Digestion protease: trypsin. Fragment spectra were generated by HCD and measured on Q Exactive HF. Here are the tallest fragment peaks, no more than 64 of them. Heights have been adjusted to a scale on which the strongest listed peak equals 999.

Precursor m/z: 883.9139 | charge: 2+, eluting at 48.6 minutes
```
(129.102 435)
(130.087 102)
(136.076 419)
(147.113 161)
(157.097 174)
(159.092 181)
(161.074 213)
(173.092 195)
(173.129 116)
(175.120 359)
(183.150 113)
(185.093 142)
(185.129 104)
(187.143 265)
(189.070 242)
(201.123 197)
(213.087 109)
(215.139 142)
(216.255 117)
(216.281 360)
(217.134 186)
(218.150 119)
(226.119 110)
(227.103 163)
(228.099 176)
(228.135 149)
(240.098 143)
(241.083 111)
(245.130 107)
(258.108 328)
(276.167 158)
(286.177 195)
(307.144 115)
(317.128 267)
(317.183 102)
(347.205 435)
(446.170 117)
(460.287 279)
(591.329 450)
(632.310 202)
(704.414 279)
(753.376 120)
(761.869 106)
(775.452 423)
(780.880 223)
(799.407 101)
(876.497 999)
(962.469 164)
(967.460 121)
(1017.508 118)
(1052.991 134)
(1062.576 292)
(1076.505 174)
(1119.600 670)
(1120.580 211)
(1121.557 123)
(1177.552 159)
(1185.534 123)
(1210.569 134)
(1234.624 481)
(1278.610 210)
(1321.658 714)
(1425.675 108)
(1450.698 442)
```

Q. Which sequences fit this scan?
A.
1) GMQESDGWTALMIATR | very strong, 99%

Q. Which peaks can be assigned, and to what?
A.
175.120	y1+ +R
276.167	y2+ +T
347.205	y3+ +A
460.287	y4+ +I
591.329	y5+ +M
704.414	y6+ +L
775.452	y7+ +A
876.497	y8+ +T
1062.576	y9+ +W
1119.600	y10+ +G
1234.624	y11+ +D
1321.658	y12+ +S
1450.698	y13+ +E
189.070	b2+ +GM
317.128	b3+ +Q
446.170	b4+ +E
780.880	y14-H2O++
161.074	a2+
173.092	internal-TA
185.129	internal-AL
240.098	internal-QE-H2O
245.130	internal-LM
258.108	internal-QE
286.177	internal-TAL
159.092	W immonium

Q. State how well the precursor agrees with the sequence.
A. The calculated value is m/z 883.9136, and the resulting error is +0.3 ppm.

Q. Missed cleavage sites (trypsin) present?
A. Missed sites: 0.

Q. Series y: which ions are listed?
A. y1, y2, y3, y4, y5, y6, y7, y8, y9, y10, y11, y12 and y13.

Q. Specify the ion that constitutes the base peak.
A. The peak at m/z 876.497 is y8+: the last 8 residues (TALMIATR), charge 1+.